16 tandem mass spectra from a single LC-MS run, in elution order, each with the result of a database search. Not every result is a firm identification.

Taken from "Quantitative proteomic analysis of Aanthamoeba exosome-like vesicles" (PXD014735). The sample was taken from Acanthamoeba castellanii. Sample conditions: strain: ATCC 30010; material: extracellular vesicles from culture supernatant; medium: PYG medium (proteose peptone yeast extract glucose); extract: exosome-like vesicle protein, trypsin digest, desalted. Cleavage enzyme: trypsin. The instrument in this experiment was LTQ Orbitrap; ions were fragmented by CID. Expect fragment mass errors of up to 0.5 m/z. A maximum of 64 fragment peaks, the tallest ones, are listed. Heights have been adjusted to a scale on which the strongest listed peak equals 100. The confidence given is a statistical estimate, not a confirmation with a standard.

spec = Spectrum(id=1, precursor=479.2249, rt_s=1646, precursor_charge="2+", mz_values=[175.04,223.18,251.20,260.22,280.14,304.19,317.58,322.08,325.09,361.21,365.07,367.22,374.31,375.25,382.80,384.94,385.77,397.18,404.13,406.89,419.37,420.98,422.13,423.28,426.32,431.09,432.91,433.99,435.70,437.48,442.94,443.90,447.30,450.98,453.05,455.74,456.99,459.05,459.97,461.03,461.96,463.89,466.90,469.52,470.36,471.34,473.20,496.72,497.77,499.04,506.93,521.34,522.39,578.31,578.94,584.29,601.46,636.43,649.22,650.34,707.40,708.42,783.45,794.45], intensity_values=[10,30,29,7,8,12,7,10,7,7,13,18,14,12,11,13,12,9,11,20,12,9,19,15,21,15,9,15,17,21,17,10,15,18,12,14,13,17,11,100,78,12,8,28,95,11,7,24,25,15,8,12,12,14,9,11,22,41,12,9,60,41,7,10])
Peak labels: 175.04 y1, 223.18 a2, 251.20 b2, 304.19 b3-H2O, 322.08 b3, 374.31 y3, 470.36 p-H2O²⁺, 521.34 y4, 584.29 b5, 636.43 y5, 707.40 y6, 783.45 b7, 794.45 y7
What it could be:
- YSADFAQR (probable, 90%)

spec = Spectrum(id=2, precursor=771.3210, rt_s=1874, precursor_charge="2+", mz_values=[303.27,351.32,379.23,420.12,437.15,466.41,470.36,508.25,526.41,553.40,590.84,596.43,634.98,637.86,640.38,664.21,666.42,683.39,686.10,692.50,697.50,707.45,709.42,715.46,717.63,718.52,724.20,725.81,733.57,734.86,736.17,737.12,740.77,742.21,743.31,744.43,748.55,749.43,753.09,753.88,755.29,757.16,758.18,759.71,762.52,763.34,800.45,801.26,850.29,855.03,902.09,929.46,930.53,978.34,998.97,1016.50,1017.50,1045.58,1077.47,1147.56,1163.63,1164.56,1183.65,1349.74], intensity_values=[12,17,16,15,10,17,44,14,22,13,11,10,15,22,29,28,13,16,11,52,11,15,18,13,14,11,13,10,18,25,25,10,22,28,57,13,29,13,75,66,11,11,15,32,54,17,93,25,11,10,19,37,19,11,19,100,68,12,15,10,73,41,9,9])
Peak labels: none made
What it could be: not identified

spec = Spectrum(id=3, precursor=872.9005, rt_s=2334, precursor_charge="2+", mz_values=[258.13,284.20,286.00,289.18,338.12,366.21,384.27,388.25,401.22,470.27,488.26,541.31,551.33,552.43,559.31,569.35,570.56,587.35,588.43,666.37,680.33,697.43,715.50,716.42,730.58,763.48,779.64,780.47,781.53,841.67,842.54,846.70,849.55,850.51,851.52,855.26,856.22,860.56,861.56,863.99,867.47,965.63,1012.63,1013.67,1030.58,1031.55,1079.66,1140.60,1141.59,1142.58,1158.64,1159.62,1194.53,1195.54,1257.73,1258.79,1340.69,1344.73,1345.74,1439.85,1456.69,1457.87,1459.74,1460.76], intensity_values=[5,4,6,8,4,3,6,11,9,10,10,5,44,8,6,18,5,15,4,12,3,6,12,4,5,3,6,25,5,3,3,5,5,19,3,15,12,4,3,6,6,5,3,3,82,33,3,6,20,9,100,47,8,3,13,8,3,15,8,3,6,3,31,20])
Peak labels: 289.18 y2, 384.27 b3-NH3, 388.25 y3, 401.22 b3, 470.27 b4-H2O, 488.26 b4, 551.33 y4, 552.43 y4 iso1, 559.31 a5, 569.35 b5-H2O, 587.35 b5, 588.43 b5 iso1, 666.37 y5, 697.43 b6-H2O, 715.50 b6, 716.42 b6 iso1, 730.58 y12²⁺, 763.48 y6-NH3, 780.47 y6, 781.53 y6 iso1, 849.55 y7-H2O, 850.51 a7 or y7-NH3, 860.56 b7-H2O, 863.99 p-H2O²⁺, 867.47 y7, 965.63 b8, 1012.63 y8-H2O, 1030.58 y8, 1031.55 y8 iso1, 1079.66 b9, 1140.60 y9-H2O, 1141.59 y9-NH3, 1142.58 y9-NH3 iso1, 1158.64 y9, 1159.62 y9 iso1, 1194.53 b10, 1195.54 b10 iso1, 1257.73 y10, 1258.79 y10 iso1, 1340.69 b11-NH3, 1344.73 y11, 1345.74 y11 iso1, 1456.69 b12, 1457.87 b12 iso1, 1459.74 y12, 1460.76 y12 iso1
What it could be:
- WVDSVQYSNDYVNR (secure, 99%)

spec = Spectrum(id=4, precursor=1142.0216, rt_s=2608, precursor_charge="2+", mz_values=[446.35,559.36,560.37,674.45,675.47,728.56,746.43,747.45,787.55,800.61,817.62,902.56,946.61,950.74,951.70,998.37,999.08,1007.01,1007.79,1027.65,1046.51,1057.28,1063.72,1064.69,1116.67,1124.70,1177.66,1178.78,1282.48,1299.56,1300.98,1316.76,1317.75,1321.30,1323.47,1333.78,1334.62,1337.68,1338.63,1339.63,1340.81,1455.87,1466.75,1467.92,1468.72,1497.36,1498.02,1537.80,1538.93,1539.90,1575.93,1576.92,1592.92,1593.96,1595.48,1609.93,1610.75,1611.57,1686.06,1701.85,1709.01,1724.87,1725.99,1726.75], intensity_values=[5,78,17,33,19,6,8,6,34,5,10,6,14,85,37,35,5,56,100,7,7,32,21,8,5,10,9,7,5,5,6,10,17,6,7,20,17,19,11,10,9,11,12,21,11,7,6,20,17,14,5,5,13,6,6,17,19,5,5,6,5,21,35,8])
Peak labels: 559.36 y5, 560.37 y5 iso1, 674.45 y6, 675.47 y6 iso1, 728.56 b7-H2O, 746.43 b7, 787.55 y7, 800.61 b8-NH3, 817.62 b8, 946.61 b9, 950.74 y8, 951.70 y8 iso1, 1007.01 y17²⁺, 1063.72 y9, 1064.69 y9 iso1, 1177.66 y10, 1178.78 y10 iso1, 1316.76 b12-NH3, 1333.78 b12, 1334.62 b12 iso1, 1337.68 y11, 1338.63 y11 iso1, 1466.75 y12, 1537.80 y13, 1538.93 y13 iso1, 1592.92 b14-NH3, 1593.96 b14-NH3 iso1, 1609.93 b14, 1610.75 b14 iso1, 1724.87 b15
What it could be:
- GNVPNTYAEC(cam)NIYLDPESAR (secure, 99%)

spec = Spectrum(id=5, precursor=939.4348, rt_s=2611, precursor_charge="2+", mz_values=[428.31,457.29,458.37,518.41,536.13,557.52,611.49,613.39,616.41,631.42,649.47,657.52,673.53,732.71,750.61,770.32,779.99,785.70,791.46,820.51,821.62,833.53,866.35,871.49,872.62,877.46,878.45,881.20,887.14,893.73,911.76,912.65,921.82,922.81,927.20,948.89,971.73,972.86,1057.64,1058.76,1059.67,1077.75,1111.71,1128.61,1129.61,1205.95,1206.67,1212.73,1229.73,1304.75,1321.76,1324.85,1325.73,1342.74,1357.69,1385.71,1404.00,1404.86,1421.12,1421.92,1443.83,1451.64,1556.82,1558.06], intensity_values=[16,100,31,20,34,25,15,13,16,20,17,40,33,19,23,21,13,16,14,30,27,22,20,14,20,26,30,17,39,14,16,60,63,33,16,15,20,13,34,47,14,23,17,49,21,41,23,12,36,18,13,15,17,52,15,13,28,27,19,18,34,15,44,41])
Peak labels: none made
What it could be: no confident match

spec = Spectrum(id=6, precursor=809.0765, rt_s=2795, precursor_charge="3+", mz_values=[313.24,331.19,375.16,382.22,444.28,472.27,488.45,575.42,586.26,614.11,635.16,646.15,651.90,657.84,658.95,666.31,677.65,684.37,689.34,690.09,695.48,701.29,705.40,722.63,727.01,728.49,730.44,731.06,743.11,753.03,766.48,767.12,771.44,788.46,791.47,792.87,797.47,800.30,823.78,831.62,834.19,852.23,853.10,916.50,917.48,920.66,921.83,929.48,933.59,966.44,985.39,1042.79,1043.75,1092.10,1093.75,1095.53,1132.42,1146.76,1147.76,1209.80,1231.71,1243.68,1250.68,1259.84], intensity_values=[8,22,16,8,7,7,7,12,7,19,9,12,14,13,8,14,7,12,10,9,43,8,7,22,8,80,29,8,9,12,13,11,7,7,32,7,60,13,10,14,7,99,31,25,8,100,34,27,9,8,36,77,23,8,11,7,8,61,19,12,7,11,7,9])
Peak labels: 313.24 y2-H2O, 331.19 y2, 586.26 b5, 614.11 y18³⁺, 701.29 b14-H2O²⁺, 705.40 b6-H2O, 728.49 y21³⁺, 730.44 y14²⁺, 791.47 y6, 823.78 y16²⁺, 852.23 y17²⁺, 920.66 y18²⁺, 966.44 b9, 985.39 y19²⁺, 1042.79 y20²⁺, 1092.10 y21²⁺, 1231.71 b12-H2O
What it could be:
- ELVDEHGADALVVASAGFTPDRR (probable, 90%)

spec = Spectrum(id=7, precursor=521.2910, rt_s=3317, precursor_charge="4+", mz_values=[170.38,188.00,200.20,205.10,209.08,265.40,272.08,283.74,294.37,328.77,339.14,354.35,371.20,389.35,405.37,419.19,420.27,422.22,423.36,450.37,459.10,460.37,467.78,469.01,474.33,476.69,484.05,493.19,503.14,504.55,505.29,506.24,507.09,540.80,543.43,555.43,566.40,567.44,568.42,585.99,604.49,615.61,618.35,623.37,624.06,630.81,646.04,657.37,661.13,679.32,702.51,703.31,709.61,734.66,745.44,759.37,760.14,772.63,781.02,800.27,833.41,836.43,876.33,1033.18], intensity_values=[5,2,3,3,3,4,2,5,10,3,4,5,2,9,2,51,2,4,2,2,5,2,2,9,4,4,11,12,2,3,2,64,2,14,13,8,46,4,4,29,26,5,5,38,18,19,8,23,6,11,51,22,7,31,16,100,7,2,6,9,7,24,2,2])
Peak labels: 272.08 y2, 283.74 y4²⁺, 371.20 b3, 419.19 y3, 420.27 y3 iso1, 474.33 y8²⁺, 484.05 b4, 506.24 b15³⁺, 555.43 b16³⁺, 566.40 y4, 567.44 y4 iso1, 568.42 b11²⁺, 604.49 b17³⁺, 679.32 y5, 702.51 b14²⁺, 734.66 y14²⁺, 759.37 b15²⁺, 800.27 b8 or y15²⁺, 833.41 y7-NH3
What it could be:
- RITIMGGAVHVPGNLFFPR (secure, 99%)

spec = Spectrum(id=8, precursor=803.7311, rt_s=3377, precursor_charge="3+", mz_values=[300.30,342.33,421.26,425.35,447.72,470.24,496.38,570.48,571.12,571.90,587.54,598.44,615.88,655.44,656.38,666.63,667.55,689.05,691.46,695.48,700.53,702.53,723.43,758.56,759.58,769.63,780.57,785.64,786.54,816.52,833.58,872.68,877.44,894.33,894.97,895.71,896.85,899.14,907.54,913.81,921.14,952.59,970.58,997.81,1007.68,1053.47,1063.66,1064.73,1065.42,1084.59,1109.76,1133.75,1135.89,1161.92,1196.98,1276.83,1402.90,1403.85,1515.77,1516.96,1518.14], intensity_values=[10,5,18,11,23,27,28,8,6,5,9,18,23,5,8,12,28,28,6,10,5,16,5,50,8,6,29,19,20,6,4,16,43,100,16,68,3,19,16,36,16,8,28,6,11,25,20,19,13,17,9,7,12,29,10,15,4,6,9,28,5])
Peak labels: 447.72 y8²⁺, 470.24 y4, 570.48 b5, 655.44 a6, 758.56 b14²⁺, 872.68 b16²⁺, 877.44 y8-NH3, 894.33 y8, 921.14 b17²⁺, 1007.68 y9, 1402.90 b13, 1515.77 b14
What it could be:
- LEVEVLNEAYNAGLPMPVQHAD (probable, 90%)

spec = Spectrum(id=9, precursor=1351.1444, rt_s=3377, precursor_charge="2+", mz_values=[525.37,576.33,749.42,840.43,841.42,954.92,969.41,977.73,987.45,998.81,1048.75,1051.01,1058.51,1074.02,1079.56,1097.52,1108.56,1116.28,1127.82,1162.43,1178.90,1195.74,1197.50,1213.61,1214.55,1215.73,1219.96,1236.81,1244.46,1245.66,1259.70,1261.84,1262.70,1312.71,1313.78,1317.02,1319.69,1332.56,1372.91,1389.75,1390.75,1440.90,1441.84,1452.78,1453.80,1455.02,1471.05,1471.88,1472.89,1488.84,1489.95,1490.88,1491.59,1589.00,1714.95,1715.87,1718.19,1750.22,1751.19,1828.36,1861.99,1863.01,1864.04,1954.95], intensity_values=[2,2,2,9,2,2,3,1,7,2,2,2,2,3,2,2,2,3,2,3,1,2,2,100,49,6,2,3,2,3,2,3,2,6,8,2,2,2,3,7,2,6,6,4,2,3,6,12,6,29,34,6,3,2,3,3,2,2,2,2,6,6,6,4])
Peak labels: 840.43 y6, 841.42 y6 iso1, 987.45 y7, 1074.02 y18²⁺, 1097.52 b11-NH3, 1213.61 y9, 1214.55 y9 iso1, 1261.84 b12, 1262.70 b12 iso1, 1312.71 y10, 1389.75 b14, 1390.75 b14 iso1, 1471.88 b15-NH3, 1472.89 b15-NH3 iso1, 1488.84 b15, 1489.95 b15 iso1, 1714.95 b17, 1861.99 b18, 1863.01 b18 iso1
What it could be:
- VLVGVSSTENQFGAVPEFPC(cam)C(cam)TFR (probable, 90%)

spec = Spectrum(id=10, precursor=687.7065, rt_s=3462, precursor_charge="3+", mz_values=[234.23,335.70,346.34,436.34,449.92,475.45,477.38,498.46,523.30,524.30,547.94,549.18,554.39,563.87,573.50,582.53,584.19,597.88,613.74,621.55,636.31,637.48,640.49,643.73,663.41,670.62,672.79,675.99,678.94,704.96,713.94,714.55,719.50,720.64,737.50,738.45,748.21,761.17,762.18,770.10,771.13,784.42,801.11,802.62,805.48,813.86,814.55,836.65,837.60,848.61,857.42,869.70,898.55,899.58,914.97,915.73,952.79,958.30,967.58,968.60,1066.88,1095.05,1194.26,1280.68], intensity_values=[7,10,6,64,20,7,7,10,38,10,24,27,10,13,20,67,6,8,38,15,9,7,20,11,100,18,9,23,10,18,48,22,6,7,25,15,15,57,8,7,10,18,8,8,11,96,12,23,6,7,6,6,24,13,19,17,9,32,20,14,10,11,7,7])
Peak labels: 234.23 y2, 436.34 y4, 449.92 b8²⁺, 475.45 y9-H2O²⁺, 498.46 b9²⁺, 523.30 y5, 524.30 y5 iso1, 547.94 b10²⁺, 573.50 y11-H2O²⁺, 582.53 y11²⁺, 613.74 b11²⁺, 636.31 y6, 670.62 b6, 719.50 y7-H2O, 737.50 y7, 738.45 y7 iso1, 761.17 b14-H2O²⁺, 770.10 b14²⁺, 805.48 y15²⁺, 813.86 b15²⁺, 836.65 y8, 837.60 y8 iso1, 857.42 b16²⁺, 898.55 b8, 899.58 b8 iso1, 914.97 b17²⁺, 958.30 b18²⁺, 967.58 y9, 968.60 y9 iso1
What it could be:
- RVPVFALDPVMVTISSDSK (secure, 99%)

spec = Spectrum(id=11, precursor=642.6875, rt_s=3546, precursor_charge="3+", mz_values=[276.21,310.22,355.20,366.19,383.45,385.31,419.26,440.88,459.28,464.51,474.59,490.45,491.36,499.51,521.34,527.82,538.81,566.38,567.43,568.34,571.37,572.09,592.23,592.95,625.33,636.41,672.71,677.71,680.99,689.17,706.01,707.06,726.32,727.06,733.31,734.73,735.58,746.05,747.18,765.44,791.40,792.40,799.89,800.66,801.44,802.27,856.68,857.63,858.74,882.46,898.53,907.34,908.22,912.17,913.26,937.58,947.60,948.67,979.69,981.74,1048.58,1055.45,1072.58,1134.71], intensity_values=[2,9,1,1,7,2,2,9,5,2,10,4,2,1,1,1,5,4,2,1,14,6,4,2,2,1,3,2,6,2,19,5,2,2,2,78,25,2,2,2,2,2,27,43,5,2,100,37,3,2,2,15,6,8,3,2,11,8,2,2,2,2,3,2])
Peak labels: 310.22 b3-H2O, 419.26 y3, 440.88 b9²⁺, 459.28 b4, 474.59 y8²⁺, 490.45 b10²⁺, 538.81 b11²⁺, 566.38 y4, 571.37 y16³⁺, 677.71 y12²⁺, 680.99 b14²⁺, 706.01 y13²⁺, 734.73 y14²⁺, 799.89 y15²⁺, 856.68 y16²⁺, 907.34 y17²⁺, 947.60 y8
What it could be:
- ITIMGGAVHVPGNLFFPR (secure, 99%)

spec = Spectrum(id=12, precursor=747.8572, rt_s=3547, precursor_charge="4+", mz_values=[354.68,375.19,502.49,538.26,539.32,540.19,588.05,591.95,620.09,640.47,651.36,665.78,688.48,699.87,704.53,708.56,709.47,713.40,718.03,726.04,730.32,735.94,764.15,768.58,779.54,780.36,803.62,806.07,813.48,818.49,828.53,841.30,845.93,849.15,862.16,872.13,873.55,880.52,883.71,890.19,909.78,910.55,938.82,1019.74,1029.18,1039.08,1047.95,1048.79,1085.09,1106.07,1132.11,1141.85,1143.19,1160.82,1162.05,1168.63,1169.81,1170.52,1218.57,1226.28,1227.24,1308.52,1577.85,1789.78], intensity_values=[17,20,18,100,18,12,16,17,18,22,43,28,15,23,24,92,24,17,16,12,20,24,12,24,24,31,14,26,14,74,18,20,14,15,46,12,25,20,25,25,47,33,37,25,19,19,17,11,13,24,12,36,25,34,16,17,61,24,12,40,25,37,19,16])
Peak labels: 354.68 y6²⁺, 375.19 y3 or b4, 538.26 y4, 539.32 y4 iso1, 651.36 y5, 708.56 y6, 709.47 y6 iso1, 779.54 y7 or b15-H2O²⁺, 841.30 b9-H2O, 845.93 b16²⁺, 880.52 b17-H2O²⁺, 1019.74 b19²⁺, 1039.08 b20-H2O²⁺, 1047.95 b20²⁺, 1132.11 b22-H2O²⁺, 1169.81 b23²⁺, 1226.28 b24²⁺
What it could be:
- DGTTAIVSNFGLHDFDSPYGDAGLYLSR (probable, 90%)

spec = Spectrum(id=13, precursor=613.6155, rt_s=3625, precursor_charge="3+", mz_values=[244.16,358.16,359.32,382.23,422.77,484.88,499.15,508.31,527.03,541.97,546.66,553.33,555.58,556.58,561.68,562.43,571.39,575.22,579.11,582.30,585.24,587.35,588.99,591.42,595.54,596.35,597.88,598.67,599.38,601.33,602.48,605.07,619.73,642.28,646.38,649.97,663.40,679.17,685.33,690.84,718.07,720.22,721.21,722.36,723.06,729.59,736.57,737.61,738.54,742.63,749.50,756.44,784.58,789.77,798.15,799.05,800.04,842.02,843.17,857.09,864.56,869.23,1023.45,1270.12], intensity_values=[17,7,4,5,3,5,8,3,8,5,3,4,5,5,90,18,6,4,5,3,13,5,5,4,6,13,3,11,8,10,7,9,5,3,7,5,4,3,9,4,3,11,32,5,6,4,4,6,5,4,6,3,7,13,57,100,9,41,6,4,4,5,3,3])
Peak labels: none made
What it could be: no peptide assigned

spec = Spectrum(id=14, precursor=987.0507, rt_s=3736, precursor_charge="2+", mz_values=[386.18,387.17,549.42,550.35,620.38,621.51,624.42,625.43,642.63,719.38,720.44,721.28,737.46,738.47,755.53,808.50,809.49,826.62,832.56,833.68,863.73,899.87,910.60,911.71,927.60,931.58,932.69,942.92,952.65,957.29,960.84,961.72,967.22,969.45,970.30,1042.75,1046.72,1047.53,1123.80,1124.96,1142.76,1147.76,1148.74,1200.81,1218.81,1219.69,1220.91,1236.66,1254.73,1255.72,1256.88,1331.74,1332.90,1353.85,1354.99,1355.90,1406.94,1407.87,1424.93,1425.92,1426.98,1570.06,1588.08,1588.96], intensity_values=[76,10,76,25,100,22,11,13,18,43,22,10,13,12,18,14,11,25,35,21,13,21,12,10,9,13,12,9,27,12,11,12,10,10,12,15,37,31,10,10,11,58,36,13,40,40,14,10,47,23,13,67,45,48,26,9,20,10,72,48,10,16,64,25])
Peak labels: 386.18 y4, 387.17 y4 iso1, 549.42 y5, 550.35 y5 iso1, 620.38 y6, 621.51 y6 iso1, 624.42 b6-H2O, 625.43 b6-NH3, 719.38 y7, 720.44 y7 iso1, 737.46 b7-H2O, 755.53 b7, 808.50 b8-H2O, 826.62 b8, 832.56 y8, 833.68 y8 iso1, 910.60 b9-NH3, 927.60 b9, 931.58 y9, 1042.75 b10, 1046.72 y10, 1047.53 y10 iso1, 1147.76 y11, 1148.74 y11 iso1, 1218.81 y12, 1254.73 b12, 1255.72 b12 iso1, 1331.74 y13, 1332.90 y13 iso1, 1353.85 b13, 1354.99 b13 iso1, 1406.94 b14-H2O, 1424.93 b14, 1425.92 b14 iso1, 1588.08 b15, 1588.96 b15 iso1
What it could be:
- TELAQVLATDVLVAYPAAK (secure, 99%)

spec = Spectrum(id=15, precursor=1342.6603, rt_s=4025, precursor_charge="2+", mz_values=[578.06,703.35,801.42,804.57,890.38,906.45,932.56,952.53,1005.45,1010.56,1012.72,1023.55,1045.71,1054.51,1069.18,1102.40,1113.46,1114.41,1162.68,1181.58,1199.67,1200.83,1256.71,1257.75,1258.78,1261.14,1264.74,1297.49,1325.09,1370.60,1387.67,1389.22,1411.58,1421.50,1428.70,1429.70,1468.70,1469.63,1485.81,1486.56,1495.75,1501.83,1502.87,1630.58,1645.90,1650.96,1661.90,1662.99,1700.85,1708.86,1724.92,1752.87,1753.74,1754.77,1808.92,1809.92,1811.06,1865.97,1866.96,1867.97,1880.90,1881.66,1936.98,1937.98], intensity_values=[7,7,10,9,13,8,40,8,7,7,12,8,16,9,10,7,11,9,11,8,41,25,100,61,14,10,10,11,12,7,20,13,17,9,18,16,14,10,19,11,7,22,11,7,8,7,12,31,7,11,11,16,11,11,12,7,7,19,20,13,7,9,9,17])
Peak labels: 801.42 b9-H2O, 804.57 y7, 932.56 y8, 1005.45 b11-H2O, 1023.55 b11, 1045.71 y9, 1162.68 y22²⁺, 1181.58 y11-H2O, 1199.67 y11, 1200.83 y11 iso1, 1256.71 y12, 1257.75 y12 iso1, 1264.74 y24²⁺, 1297.49 b13, 1387.67 y13, 1411.58 b14-NH3, 1428.70 b14, 1429.70 b14 iso1, 1468.70 b15-NH3, 1469.63 b15-NH3 iso1, 1501.83 y14, 1502.87 y14 iso1, 1661.90 y15, 1752.87 b18, 1753.74 b18 iso1, 1808.92 y16, 1809.92 y16 iso1, 1865.97 y17, 1866.96 y17 iso1, 1880.90 b19, 1936.98 y18
What it could be:
- VGGFVAGC(cam)AGFC(cam)NMGPGIQNLFGLLK (secure, 99%)

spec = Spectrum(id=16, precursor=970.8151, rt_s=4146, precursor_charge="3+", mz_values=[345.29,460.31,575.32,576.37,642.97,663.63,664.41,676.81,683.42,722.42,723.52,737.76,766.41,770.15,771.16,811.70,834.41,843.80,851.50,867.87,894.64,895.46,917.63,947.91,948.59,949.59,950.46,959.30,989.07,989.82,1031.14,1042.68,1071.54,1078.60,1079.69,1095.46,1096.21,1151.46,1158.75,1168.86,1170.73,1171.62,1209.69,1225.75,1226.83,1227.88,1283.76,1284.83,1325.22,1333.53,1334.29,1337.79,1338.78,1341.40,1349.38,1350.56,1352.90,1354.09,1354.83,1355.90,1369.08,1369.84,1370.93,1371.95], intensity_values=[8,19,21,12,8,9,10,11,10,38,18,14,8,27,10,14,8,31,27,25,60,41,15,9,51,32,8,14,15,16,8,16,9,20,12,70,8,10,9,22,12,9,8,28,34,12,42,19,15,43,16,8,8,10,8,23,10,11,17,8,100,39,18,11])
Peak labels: 345.29 y3, 460.31 y4, 575.32 y5, 722.42 y6, 723.52 y6 iso1, 770.15 b14-H2O²⁺, 843.80 b15²⁺, 851.50 y7, 1042.68 b10, 1078.60 y9, 1079.69 y9 iso1, 1095.46 b19²⁺, 1151.46 y19²⁺, 1168.86 b20²⁺, 1170.73 b11, 1171.62 b11 iso1, 1225.75 y10, 1283.76 b12 or b22²⁺, 1333.53 b23²⁺, 1354.83 y11, 1355.90 y11 iso1, 1369.08 b24²⁺
What it could be:
- LVPLDATNAFQLSWEFLNEFDDVAR (secure, 99%)